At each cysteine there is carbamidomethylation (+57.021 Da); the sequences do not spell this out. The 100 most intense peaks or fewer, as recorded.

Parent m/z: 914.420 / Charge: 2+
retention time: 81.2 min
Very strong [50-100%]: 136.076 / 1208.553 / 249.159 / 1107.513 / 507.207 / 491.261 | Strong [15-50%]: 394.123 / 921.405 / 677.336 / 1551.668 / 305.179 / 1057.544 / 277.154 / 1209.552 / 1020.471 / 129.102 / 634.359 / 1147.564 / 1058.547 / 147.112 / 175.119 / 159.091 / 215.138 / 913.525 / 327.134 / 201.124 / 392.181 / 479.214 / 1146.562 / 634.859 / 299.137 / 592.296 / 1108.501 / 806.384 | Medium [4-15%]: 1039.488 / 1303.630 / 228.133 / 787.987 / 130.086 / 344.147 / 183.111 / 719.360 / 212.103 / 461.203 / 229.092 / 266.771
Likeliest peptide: LYDDITSVDEWWGTK
Certainty: 90%
Could also be: none found
Molecular formula: C84H118N18O28 | Explained intensity: 71% | Bonds covered: 12 of 14 | Neutral mass: 1826.825 Da | Stretches of unproven order: L1-Y2, G13-T14
Peaks accounted for:
y1 147.112
y3 305.179
y4 491.261
y5 677.336
y6 806.384
y7 921.405
y7++ 461.203
y8 1020.471
y9 1107.513
y10 1208.553
y13 1551.668
b2 277.154
b3 392.181
b4 507.207
y1-H2O 129.102
y1-NH3 130.086
y11-H2O 1303.630
a2 249.159
a4 479.214
IT internal 215.138
DDI internal 344.147
YDD internal 394.123
immonium Y 136.076
immonium W 159.091
y10 isotope 1209.552

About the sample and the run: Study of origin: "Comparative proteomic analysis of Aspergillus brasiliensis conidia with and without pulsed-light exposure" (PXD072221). The material is from Aspergillus brasiliensis CBS 101740. The sample: strain: CBS 101740; material: conidia; treatment: untreated control; dose: 0 J/cm2. The protease here was trypsin. The mass spectrometer used for acquisition was Q Exactive HF.